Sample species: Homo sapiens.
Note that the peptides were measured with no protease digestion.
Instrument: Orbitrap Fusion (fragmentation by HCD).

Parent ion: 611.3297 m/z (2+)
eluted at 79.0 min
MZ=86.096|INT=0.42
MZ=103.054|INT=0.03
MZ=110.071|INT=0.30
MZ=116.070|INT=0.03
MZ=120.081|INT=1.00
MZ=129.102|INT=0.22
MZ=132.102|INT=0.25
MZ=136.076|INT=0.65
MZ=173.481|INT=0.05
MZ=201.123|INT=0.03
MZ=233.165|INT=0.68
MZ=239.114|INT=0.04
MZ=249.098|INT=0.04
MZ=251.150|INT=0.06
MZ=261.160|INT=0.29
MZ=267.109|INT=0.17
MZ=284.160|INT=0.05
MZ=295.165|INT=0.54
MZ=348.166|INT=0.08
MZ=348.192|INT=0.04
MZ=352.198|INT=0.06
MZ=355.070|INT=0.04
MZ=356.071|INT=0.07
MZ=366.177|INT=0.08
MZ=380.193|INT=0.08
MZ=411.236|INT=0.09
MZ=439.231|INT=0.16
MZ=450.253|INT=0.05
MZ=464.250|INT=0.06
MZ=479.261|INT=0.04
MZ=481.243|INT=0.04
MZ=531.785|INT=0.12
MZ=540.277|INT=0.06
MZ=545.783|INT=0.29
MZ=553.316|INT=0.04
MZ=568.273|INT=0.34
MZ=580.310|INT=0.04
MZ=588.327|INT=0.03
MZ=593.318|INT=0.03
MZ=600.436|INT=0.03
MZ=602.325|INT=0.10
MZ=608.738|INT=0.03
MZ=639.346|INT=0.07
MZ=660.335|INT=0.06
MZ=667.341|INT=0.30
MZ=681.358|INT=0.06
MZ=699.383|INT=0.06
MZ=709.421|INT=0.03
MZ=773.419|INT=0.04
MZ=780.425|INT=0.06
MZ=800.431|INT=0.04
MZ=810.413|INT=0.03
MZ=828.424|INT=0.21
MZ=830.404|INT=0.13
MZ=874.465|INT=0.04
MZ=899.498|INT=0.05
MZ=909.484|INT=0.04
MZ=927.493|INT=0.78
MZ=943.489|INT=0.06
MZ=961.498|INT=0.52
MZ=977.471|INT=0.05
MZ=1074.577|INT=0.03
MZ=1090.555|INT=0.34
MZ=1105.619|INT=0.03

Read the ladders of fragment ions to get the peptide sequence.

For precursor m/z 611.3297 and charge 2+: neutral mass 1220.645 Da.

y series, C-terminal end first, starting from the mass of water plus a proton (19.018):
y1 132.102: +113.084 = L/I
y2 295.165: +163.063 = Y
y? 660.335: +365.170 = an unread stretch
y? 773.419: +113.084 = L/I
y? 874.465: +101.046 = T
y? 961.498: +87.033 = S
y? 1074.577: +113.079 = L/I
The whole peptide (MH+) lies 147.08 above the last y ion, matching F

For the b series, read from the N-terminus and start from a proton (1.007):
b2 261.160: +260.153 = a gap that could be F + L/I
b3 348.192: +87.032 = S
b? 699.383: +351.191 = an unread stretch
b? 828.424: +129.041 = E
b? 927.493: +99.069 = V
b? 1090.555: +163.062 = Y
Taking water and the last b ion from MH+ leaves 113.09 = L/I

Across the two ladders, b 699.383 to the complement of y 660.335: 137.06 = H

FLSTLHEVYL is the matched peptide, and its calculated mass is 1220.644 Da. Telling L from I takes more than these masses.

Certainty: very strong
Assigned peaks: 120.081 imm. F, 927.493 b8, 233.165 a2, 136.076 imm. Y, 295.165 y2, 961.498 y8, 86.096 imm. L/I, 1090.555 b9, 110.071 imm. H, 545.783 b9++, 261.160 b2, 132.102 y1, 828.424 b7, 267.109 int. HE, 439.231 int. STLH, 602.325 precursor-H2O++, 348.166 int. HEV-H2O, 380.193 int. LHE, 366.177 int. HEV, 251.150 int. LH, 660.335 y5, 464.250 b8++, 943.489 y8-H2O, 699.383 b6, 352.198 int. TLH, 899.498 a8, 800.431 a7, 874.465 y7, 481.243 int. TLHE, 348.192 b3, 249.098 int. HE-H2O, 909.484 b8-H2O, 479.261 int. LHEV, 773.419 y6, 239.114 int. HE-CO, 810.413 b7-H2O, 201.123 int. LS, 1074.577 y9